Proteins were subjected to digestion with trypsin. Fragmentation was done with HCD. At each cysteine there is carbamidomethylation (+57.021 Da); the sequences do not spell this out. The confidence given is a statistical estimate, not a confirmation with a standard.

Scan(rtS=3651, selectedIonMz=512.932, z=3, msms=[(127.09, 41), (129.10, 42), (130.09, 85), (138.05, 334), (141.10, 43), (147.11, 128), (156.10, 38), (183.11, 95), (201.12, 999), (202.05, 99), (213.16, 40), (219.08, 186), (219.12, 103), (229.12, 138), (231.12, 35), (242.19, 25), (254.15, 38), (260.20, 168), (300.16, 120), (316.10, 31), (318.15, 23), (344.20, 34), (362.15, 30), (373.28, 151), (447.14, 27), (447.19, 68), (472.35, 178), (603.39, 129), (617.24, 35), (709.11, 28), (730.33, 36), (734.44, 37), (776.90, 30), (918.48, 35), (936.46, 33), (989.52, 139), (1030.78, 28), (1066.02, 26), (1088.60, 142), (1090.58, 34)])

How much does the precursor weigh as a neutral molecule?
From (m/z − 1.00728) × 3 we get 1535.774 Da.

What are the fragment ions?
147.11 [y1+] | 260.20 [y2+] | 373.28 [y3+] | 472.35 [y4+] | 603.39 [y5+] | 734.44 [y6+] | 229.12 [b2+] | 300.16 [b3+] | 129.10 [y1-H2O+] | 130.09 [y1-NH3+] | 242.19 [y2-H2O+] | 918.48 [y8-H2O+] | 989.52 [y9-H2O+] | 1088.60 [y10-H2O+] | 201.12 [a2+] | 213.16 [VL internal] | 231.12 [MV internal] | 344.20 [MVL internal] | 362.15 [MMV internal]

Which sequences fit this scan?
DLAMVASDMMVLLK
Reliability: 99%
Competing matches: none close